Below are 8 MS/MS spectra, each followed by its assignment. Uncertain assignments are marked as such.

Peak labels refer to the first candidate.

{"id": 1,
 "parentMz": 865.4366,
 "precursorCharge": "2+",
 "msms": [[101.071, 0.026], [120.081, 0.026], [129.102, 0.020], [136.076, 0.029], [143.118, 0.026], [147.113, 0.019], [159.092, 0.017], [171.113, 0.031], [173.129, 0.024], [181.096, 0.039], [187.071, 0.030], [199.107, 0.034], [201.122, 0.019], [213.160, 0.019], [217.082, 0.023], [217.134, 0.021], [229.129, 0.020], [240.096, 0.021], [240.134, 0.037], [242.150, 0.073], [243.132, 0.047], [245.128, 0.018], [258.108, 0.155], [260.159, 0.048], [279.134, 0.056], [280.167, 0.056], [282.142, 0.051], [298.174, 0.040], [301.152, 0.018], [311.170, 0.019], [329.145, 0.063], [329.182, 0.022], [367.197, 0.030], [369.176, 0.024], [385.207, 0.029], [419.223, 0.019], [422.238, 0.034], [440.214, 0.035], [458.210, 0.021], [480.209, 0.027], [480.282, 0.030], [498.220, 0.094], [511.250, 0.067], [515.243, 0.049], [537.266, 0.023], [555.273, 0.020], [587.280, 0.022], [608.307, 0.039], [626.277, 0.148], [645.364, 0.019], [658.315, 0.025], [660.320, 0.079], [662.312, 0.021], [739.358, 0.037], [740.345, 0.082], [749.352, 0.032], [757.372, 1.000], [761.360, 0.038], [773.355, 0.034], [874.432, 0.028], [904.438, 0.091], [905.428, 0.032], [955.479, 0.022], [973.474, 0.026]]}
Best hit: none found

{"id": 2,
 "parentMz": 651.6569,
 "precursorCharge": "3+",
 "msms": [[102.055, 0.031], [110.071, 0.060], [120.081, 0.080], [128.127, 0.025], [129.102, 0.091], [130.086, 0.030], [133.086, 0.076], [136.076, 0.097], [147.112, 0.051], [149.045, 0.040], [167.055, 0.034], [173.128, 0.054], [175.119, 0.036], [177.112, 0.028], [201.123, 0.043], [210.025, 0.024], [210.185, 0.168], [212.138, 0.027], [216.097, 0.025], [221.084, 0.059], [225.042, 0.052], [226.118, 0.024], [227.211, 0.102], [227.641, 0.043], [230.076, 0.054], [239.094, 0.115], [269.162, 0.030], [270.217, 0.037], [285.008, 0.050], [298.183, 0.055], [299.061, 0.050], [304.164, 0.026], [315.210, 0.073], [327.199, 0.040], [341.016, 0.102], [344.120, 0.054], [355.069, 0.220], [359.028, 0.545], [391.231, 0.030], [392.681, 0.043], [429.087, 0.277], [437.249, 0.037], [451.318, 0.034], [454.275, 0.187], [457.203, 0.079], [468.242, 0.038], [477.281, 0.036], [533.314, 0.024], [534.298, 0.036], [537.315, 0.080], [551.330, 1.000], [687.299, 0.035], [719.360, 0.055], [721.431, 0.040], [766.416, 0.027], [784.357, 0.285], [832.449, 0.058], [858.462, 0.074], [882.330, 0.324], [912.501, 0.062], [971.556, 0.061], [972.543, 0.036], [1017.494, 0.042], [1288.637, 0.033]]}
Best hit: no peptide assigned

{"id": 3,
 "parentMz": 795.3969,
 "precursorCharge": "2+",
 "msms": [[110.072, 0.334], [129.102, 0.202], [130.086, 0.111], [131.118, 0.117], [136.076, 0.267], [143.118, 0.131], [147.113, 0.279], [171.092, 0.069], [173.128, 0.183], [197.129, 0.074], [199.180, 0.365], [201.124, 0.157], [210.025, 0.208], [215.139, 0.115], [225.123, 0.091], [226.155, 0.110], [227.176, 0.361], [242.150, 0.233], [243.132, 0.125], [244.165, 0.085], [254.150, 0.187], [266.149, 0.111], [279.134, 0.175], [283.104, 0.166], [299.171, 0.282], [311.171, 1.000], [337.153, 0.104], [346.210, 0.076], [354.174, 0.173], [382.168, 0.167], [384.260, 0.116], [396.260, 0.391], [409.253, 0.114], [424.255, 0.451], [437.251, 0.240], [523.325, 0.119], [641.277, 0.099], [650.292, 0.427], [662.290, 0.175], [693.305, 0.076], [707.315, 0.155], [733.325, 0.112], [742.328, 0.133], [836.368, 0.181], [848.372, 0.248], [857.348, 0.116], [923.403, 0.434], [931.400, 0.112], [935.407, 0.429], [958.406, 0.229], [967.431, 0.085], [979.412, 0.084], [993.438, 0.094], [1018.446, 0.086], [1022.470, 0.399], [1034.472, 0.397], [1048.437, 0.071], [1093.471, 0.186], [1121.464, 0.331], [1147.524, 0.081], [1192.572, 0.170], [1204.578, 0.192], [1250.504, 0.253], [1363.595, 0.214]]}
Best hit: no reliable match

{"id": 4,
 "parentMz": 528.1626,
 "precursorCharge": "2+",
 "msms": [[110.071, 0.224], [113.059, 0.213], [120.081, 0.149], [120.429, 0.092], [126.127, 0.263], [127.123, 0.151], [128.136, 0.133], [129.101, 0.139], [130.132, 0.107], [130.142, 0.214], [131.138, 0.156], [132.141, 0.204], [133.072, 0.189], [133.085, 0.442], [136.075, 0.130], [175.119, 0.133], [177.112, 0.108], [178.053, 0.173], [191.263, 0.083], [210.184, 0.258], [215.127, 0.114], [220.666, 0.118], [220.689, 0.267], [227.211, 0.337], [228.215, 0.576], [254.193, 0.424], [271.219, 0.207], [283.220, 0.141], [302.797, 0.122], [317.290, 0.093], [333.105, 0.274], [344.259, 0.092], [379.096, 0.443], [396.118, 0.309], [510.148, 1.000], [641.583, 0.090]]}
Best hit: unidentified

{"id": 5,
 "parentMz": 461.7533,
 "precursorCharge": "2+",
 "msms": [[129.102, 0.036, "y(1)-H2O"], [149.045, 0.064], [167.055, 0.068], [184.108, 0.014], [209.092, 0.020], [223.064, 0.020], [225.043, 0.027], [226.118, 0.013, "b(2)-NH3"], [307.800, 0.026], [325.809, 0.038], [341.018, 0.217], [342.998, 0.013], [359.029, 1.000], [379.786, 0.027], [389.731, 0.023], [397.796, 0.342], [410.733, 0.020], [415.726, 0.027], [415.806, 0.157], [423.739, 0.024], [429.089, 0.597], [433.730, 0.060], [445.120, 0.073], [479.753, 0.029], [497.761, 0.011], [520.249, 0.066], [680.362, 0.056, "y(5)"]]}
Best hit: KNEEFKK
Conf.: low, 45%

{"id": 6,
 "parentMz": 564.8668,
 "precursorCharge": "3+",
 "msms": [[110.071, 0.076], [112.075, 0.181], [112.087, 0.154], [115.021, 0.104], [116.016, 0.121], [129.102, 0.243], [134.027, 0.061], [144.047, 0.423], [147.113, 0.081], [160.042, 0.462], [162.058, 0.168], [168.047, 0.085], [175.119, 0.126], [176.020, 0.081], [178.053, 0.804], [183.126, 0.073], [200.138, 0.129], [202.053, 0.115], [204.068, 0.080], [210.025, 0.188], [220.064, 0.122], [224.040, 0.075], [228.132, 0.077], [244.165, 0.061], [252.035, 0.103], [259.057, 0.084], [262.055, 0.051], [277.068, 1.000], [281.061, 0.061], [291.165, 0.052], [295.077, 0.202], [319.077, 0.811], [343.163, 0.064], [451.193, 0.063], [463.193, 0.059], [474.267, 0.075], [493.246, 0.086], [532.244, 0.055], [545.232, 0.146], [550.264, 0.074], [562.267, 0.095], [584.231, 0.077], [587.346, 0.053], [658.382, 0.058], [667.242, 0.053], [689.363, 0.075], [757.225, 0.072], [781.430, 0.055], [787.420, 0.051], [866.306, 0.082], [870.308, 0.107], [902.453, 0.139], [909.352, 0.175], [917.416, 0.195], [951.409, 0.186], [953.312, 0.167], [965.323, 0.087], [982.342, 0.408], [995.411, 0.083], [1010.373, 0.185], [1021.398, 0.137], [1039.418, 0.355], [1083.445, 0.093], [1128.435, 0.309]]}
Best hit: no confident match

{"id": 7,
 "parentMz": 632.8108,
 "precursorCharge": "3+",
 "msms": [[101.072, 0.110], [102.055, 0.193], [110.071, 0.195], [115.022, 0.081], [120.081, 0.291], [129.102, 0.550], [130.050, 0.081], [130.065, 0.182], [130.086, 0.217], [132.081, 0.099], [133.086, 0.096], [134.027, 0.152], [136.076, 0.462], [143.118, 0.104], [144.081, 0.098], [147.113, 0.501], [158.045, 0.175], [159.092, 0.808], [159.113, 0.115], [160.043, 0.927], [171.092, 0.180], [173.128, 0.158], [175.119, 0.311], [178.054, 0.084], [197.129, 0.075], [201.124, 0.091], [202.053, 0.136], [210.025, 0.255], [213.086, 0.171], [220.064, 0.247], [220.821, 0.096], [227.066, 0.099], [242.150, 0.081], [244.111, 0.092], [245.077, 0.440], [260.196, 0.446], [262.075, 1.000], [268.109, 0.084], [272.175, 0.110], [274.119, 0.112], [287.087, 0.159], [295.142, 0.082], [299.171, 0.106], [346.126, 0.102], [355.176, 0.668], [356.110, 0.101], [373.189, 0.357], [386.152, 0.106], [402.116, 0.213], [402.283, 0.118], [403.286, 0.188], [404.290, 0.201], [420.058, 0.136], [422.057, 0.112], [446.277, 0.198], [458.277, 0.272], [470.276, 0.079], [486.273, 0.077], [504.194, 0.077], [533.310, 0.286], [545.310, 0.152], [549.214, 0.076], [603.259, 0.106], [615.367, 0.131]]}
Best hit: no confident match

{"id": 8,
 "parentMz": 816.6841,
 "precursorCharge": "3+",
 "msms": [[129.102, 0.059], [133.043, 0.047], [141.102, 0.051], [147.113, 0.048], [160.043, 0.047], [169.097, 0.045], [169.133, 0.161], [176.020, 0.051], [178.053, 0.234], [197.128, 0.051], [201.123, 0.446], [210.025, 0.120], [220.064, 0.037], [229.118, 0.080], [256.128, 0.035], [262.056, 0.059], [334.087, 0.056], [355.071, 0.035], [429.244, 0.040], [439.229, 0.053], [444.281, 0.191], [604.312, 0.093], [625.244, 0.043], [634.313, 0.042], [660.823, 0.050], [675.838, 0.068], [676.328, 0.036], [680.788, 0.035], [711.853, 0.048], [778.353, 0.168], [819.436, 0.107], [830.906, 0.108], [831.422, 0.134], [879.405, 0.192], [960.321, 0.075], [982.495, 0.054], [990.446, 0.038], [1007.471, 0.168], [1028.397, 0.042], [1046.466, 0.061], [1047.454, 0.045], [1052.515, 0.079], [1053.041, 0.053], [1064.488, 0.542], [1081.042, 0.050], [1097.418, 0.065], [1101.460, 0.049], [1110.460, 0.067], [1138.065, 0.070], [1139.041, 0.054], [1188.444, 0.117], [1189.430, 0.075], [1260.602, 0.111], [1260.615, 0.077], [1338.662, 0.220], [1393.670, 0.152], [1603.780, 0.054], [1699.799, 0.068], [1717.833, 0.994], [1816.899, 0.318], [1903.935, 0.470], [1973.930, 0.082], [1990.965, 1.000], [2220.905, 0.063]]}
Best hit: not identified

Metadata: Taxon: Mus musculus. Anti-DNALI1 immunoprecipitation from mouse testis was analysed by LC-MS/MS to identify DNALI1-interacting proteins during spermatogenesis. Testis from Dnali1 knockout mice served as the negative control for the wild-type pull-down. Enzyme used for proteolysis: trypsin. Note that fragments of known charge are reported as if singly charged.